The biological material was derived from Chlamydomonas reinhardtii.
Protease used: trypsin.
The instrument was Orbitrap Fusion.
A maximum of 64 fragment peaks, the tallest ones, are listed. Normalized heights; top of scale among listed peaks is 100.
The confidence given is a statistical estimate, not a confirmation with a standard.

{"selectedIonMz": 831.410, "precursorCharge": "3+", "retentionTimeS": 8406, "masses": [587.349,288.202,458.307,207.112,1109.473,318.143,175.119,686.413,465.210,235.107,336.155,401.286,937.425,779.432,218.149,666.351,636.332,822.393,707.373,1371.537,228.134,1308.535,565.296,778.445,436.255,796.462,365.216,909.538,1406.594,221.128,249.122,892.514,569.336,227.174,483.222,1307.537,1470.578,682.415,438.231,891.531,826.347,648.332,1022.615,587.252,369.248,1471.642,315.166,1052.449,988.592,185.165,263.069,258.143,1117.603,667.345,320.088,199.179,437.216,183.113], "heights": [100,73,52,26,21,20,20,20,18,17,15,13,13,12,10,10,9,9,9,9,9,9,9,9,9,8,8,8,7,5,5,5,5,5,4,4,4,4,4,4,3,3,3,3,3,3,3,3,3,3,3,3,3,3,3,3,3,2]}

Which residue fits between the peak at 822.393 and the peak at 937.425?
The residue mass of aspartate (D) is 115.027, which matches the gap of 115.032.

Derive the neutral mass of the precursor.
Neutral mass: 2491.208 Da; formula: (m/z − 1.00728) × 3.

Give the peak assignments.
mz,ion
218.15,y2 +AK
365.22,y3 +F
183.11,y3^2
436.26,y4 +A
565.30,y5 +E
636.33,y6 +A
707.37,y7 +A
822.39,y8 +D
937.43,y9 +D
1052.45,y10 +D
1109.47,y11 +G
1371.54,y13 +DM(+15.99)
228.13,b2 +IN
315.17,b3 +S
796.46,b8
909.54,b9 +L
1022.62,b10 +I
1307.54,y13-CH4SO
666.35,b7-NH3
778.45,b8-H2O
779.43,b8-NH3
891.53,b9-H2O
892.51,b9-NH3
320.09,int(DM(+15.99)G)

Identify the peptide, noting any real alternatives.
INSGPTLLLIVDM(+15.99)GDDDAAEAFAK - 99%

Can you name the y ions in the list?
y2, y3, y4, y5, y6, y7, y8, y9, y10, y11 and y13.